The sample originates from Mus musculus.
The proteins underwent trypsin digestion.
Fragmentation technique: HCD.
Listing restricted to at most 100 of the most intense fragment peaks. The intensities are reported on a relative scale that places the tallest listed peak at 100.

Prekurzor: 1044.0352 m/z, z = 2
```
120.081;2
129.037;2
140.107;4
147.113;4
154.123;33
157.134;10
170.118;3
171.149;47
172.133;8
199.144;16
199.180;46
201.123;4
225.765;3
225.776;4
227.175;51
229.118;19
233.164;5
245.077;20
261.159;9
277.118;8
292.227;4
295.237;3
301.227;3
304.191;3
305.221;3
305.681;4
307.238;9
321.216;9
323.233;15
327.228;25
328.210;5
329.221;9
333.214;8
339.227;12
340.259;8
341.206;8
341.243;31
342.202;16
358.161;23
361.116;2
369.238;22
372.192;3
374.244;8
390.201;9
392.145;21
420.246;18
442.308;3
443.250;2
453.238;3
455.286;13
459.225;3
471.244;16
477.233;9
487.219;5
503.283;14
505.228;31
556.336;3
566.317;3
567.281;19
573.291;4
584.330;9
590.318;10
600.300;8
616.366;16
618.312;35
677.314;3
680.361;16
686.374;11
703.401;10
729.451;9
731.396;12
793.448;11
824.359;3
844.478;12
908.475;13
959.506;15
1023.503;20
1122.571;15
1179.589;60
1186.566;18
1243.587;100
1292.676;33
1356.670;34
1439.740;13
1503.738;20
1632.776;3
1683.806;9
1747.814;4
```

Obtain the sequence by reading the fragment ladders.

At charge 2+, a precursor m/z of 1044.0352 gives a neutral mass of 2086.056 Da.

y series, reading in from the C-terminus, initial value water plus a proton (19.018):
y1 147.113: +128.095 = K
y3 333.214: +186.101 = a mass that would fit S + V
y4 420.246: +87.032 = S
y5 567.281: +147.035 = M(+15.99)
y6 680.361: +113.080 = L/I
y7 793.448: +113.087 = L/I
y8 908.475: +115.027 = D
y9 1023.503: +115.028 = D
y10 1186.566: +163.063 = Y
y11 1243.587: +57.021 = G
y12 1356.670: +113.083 = L/I
y13 1503.738: +147.068 = F
y14 1632.776: +129.038 = E
y15 1747.814: +115.038 = D
Last y ion to whole peptide (MH+): 339.25 = an unread stretch

From a start of one proton (1.007), the b ions read from the N-terminal end:
b2 227.175: +226.168 = a mass that would fit L/I + L/I
b3 340.259: +113.084 = L/I
b4 455.286: +115.027 = D
b5 584.330: +129.044 = E
b6 731.396: +147.066 = F
b7 844.478: +113.082 = L/I
b(n) 1179.589: +335.111 = an unread stretch

What the steps support is (226.168 Da)LDEFLGYDDLLM(+15.99)S(186.101 Da)K; they leave the rest open. L is written for L/I.

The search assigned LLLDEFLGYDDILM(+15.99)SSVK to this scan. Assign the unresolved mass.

- LL: calculated 226.168, observed 226.168
- SV: calculated 186.100, observed 186.101
The whole peptide comes to 2086.054 Da, against 2086.056 measured.

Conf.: 99%
Fragment annotation: 120.081 is immonium F | 147.113 is y1 | 199.180 is a2 | 201.123 is int LD-28 | 227.175 is b2 | 229.118 is int LD | 233.164 is int FL-28 | 245.077 is int DE | 261.159 is int FL | 277.118 is int EF | 333.214 is y3 | 340.259 is b3 | 342.202 is int LLD | 358.161 is int LDE | 372.192 is int EFL-18 | 390.201 is int EFL | 392.145 is int DEF | 420.246 is y4 | 455.286 is b4 | 471.244 is int LLDE | 503.283 is y5-64 | 505.228 is int LDEF | 556.336 is a5 | 566.317 is b5-18 | 567.281 is y5 | 584.330 is b5 | 616.366 is y6-64 | 680.361 is y6 | 703.401 is a6 | 729.451 is y7-64 | 731.396 is b6 | 793.448 is y7 | 844.478 is b7 | 908.475 is y8 | 959.506 is y9-64 | 1023.503 is y9 | 1122.571 is y10-64 | 1179.589 is b10 | 1186.566 is y10 | 1243.587 is y11 | 1292.676 is y12-64 | 1356.670 is y12 | 1439.740 is y13-64 | 1503.738 is y13 | 1632.776 is y14 | 1683.806 is y15-64 | 1747.814 is y15